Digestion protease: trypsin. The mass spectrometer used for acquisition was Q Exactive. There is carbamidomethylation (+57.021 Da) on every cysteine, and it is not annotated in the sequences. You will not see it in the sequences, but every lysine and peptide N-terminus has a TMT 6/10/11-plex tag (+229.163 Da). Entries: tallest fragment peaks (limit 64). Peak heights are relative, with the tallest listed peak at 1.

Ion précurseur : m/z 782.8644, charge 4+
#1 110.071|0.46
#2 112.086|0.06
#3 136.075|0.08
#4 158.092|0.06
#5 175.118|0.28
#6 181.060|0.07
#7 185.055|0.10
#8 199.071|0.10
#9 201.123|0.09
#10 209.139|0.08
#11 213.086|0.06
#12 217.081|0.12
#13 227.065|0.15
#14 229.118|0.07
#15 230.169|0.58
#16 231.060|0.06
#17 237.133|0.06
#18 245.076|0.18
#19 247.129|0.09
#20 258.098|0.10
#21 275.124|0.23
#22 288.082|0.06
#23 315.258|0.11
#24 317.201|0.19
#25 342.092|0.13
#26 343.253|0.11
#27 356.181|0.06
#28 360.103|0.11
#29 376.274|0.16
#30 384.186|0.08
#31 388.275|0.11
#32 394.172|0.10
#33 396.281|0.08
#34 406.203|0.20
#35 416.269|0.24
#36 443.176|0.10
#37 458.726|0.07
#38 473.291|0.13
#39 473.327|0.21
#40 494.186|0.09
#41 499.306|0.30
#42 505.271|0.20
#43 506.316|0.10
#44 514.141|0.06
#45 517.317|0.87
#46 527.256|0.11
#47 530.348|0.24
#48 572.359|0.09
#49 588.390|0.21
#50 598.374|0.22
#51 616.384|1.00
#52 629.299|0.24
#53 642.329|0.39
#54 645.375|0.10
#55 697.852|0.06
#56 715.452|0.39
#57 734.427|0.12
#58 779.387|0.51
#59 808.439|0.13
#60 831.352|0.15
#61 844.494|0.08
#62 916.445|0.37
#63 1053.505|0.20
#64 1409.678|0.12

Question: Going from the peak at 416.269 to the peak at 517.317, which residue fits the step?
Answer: The two peaks differ by 101.048; this matches threonine (T), residue mass 101.048.

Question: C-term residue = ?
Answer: Arginine [R].

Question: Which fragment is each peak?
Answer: 175.118 (y1 +R) | 406.203 (y4 +SGS) | 505.271 (y5 +V) | 642.329 (y6 +H) | 779.387 (y7 +H) | 916.445 (y8 +H) | 458.726 (y8(2+)) | 1053.505 (y9 +H) | 527.256 (y9(2+)) | 697.852 (y12(2+) +DLL) | 317.201 (b1 +S) | 416.269 (b2 +V) | 517.317 (b3 +T) | 616.384 (b4 +V) | 715.452 (b5 +V) | 844.494 (b6 +E) | 158.092 (y1-17) | 499.306 (b3-18) | 598.374 (b4-18) | 388.275 (a2) | 588.390 (a4) | 201.123 (VT internal) | 209.139 (HV-28 internal) | 217.081 (ED-28 internal) | 227.065 (ED-18 internal) | 229.118 (VE internal) | 231.060 (DD internal) | 237.133 (HV internal) | 245.076 (ED internal) | 247.129 (HH-28 internal) | 275.124 (HH internal) | 288.082 (DGD internal) | 342.092 (EDD-18 internal) | 360.103 (EDD internal) | 110.071 (immonium H) | 112.086 (immonium R-17) | 230.169 (whole tag)

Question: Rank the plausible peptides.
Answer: SVTVVEDDEDEDGDDLLHHHHVSGSR
Est. probability: 99%

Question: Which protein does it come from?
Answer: Isoform C of Prelamin-A/C (LMNA, P02545-2), residues 546 to 571.

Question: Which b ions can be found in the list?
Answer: b1, b2, b3, b4, b5 and b6.

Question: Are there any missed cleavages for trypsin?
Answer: Missed sites: 0.